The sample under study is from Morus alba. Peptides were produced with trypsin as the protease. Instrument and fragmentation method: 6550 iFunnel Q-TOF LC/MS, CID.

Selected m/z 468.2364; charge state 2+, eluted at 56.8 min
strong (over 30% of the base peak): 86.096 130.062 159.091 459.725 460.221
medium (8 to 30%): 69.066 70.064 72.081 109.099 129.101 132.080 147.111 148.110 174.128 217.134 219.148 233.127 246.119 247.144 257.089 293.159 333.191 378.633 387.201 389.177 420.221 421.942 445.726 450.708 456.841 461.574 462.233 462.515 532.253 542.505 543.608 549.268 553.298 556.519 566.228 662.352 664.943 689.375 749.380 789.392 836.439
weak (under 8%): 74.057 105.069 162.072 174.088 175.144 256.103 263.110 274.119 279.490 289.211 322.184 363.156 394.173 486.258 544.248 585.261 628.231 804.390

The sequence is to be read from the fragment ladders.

Precursor m/z 468.2364, charge 2+, neutral mass 934.458 Da.

Reading the y ions from the C-terminus, with water plus a proton (19.018) as the start:
y1 147.111: +128.093 = K
y2 333.191: +186.080 = W
y3 420.221: +87.030 = S
y4 549.268: +129.047 = E
y5 662.352: +113.084 = L/I
y6 749.380: +87.028 = S
Gap between the last y ion and the whole peptide (MH+): 186.09 = W

For the b series, read from the N-terminus and start from a proton (1.007):
b2 274.119: +273.112 = a gap, perhaps C(+57.02) + L/I, or S + W
b3 387.201: +113.082 = L/I

WSLESWK matches; calculated mass 934.455 Da. Telling L from I takes more than these masses.

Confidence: 99%
Matched peaks: {"immonium L/I": 86.096, "y(1)-18": 129.101, "y(1)": 147.111, "immonium W": 159.091, "a(2)": 246.119, "b(2)": 274.119, "y(2)": 333.191, "b(3)": 387.201, "y(3)": 420.221, "p-17^2+": 459.725, "y(4)": 549.268, "b(5)-18": 585.261, "y(5)": 662.352, "y(6)": 749.380}